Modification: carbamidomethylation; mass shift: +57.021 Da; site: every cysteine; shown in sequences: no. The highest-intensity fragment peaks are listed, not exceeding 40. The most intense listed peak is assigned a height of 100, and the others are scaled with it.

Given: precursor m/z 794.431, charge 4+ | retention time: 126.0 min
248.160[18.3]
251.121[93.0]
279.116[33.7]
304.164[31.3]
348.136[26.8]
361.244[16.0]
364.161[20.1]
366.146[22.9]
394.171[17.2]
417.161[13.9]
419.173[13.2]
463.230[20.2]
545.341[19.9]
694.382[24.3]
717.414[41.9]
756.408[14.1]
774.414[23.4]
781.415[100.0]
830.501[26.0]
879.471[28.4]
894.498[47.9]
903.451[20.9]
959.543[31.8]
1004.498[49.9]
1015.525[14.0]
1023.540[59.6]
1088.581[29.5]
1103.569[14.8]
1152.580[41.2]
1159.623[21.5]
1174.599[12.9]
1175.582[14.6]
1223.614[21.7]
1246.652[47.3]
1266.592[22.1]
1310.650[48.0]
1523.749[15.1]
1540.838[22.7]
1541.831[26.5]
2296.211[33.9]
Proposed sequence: FGVLPEHVPTVGCLKPGIVAVTENDGNVKK [90%]
Chemical formula: C142H232N38O42S
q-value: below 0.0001
From protein: F-ATPase delta subunit (C4QJA1)
Organism: Schistosoma mansoni
Interpreted peaks: 304.164 b3, 364.161 PEH internal, 463.230 PEHV internal, 545.341 y5, 756.408 y7-H2O, 774.414 y7, 879.471 b8, 903.451 y8, 1004.498 y9, 1103.569 y10, 1174.599 y11, 1540.838 y15, 1541.831 y15 iso1, 2296.211 y22
Probably mixed in: MFSAEEISSM(+15.99)VLTK (2+), giving 248.160 y2, 279.116 b2, 361.244 y3, 366.146 b3, 694.382 y6, 781.415 y7, 894.498 y8, 1023.540 y9, 1152.580 y10, 1223.614 y11, 1310.650 y12

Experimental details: Source species: Schistosoma mansoni. Recorded for this sample: material: male posterior third (back end); time: adult, 45 days after mouse infection; sex: male. Protein cleavage by trypsin.